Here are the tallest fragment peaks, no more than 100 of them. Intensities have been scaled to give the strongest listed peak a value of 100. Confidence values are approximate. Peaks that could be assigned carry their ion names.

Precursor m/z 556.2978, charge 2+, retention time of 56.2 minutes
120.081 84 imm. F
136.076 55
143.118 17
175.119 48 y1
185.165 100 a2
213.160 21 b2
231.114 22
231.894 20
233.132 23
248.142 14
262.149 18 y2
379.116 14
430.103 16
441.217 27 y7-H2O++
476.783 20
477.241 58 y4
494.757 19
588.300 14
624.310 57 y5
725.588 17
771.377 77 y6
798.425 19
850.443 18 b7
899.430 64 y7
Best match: LVQFFSQSR, probability 0.99
Modifications: none
Molecular formula: C51H78N14O14
Calculated monoisotopic mass: 1110.5822 Da
Error: -1.0 ppm
Bonds covered: 6 of 8
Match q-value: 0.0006
Residues the ladder does not order: L1-V2, S6-Q7

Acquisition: Photoaffinity probe (7.5 µM) labelling with UV crosslinking, then click chemistry to biotin-TAMRA. Streptavidin enrichment with on-bead trypsin/Lys-C digestion, or in-gel digestion. Nano-LC on a 50 cm C18 column, DDA on Q Exactive Plus/HF. The digestion used trypsin.